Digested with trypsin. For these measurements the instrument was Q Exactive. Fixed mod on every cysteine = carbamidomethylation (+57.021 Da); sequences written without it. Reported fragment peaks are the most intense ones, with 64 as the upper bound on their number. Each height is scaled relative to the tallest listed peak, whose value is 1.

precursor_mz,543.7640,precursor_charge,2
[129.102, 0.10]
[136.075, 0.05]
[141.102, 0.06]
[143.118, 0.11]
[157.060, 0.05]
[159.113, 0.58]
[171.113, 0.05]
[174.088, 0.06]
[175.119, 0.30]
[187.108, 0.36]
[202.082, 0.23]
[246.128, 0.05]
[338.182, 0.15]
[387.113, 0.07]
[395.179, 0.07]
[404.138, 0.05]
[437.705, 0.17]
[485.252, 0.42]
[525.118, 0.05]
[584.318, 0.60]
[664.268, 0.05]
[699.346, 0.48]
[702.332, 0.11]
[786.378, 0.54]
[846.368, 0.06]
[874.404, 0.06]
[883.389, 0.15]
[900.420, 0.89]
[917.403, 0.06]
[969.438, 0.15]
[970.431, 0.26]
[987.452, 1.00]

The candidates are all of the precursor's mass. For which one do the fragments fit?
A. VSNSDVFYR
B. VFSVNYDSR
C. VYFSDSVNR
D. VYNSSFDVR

VSNSDVFYR, option A.

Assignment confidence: near certain, 99%
Fragment annotation:
987.452 → y8
900.420 → y7
584.318 → y4
159.113 → a2
786.378 → y6
699.346 → y5
485.252 → y3
187.108 → b2
175.119 → y1
970.431 → y8-NH3
202.082 → int(SN)
883.389 → y7-NH3
969.438 → y8-H2O
338.182 → y2
174.088 → int(SN-CO)
404.138 → int(SNSD)
136.075 → Imm-Y